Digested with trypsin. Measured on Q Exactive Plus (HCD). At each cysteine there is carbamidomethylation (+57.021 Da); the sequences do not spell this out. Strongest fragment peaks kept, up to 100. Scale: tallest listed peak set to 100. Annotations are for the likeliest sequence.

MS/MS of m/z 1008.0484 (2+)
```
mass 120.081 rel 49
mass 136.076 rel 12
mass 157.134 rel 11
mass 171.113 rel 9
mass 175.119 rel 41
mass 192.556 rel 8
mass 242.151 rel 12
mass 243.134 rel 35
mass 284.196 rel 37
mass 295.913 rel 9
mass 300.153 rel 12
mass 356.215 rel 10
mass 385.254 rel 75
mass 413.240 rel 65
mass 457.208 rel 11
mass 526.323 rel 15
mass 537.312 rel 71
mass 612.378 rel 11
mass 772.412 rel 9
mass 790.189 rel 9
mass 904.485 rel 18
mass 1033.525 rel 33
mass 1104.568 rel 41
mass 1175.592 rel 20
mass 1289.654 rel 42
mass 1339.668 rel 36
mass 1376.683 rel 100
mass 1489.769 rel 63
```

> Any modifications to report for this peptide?
Modifications to report: none.

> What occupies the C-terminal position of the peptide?
Arginine, written R.

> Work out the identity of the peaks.
136.076 → imm(Y)
171.113 → b2
175.119 → y1
243.134 → internal-IE
284.196 → b3
356.215 → internal-LIE
385.254 → y3
413.240 → b4
526.323 → b5
612.378 → y5
904.485 → y7
1033.525 → y8
1104.568 → y9
1175.592 → y10
1289.654 → y11
1376.683 → y12
1489.769 → y13

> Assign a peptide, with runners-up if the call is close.
GLIEIISNAAEYENIPIR [99%]